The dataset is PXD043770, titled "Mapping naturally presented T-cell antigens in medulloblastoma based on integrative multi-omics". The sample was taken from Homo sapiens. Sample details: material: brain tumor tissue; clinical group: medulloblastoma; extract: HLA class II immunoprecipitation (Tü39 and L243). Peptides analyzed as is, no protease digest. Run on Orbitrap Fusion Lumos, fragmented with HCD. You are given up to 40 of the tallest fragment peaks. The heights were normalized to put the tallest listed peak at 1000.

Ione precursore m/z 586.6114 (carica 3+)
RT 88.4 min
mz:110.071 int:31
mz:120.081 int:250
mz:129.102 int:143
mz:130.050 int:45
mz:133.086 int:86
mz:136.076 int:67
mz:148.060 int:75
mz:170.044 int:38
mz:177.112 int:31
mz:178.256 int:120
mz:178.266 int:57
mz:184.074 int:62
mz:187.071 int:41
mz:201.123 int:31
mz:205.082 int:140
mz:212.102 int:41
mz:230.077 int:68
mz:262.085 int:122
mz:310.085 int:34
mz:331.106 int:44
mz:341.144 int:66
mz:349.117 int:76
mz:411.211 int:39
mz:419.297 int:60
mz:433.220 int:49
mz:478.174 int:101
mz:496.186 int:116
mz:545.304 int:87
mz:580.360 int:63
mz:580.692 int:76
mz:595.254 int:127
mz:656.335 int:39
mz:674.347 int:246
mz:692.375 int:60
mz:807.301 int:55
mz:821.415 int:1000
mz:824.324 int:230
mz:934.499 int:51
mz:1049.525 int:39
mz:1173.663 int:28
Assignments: 148.060 y1 +E, 205.082 y2 +G, 545.304 y5 +RIA, 674.347 y6 +E, 821.415 y7 +F, 411.211 y7++, 934.499 y8 +I, 1049.525 y9 +D, 262.085 b2 +M[Oxidation]N, 349.117 b3 +S, 496.186 b4 +F, 595.254 b5 +V, 824.324 b7 +ND, 130.050 y1-H2O, 187.071 y2-H2O, 656.335 y6-H2O, 331.106 b3-H2O, 478.174 b4-H2O, 807.301 b7-NH3, 230.077 int. ND, 433.220 int. FER, 120.081 immonium F
Call: M[Oxidation]NSFVNDIFERIAGE
Posterior probability: 99%
Modifications: oxidation on M1; Molecular formula: C76H116N20O26S; Monoisotopic mass: 1756.8090 Da; Backbone bonds with an ion: 11 of 14; Precursor neutral mass: 1756.812 Da; Order not fixed by the main ion series: M1-N2, R11-A13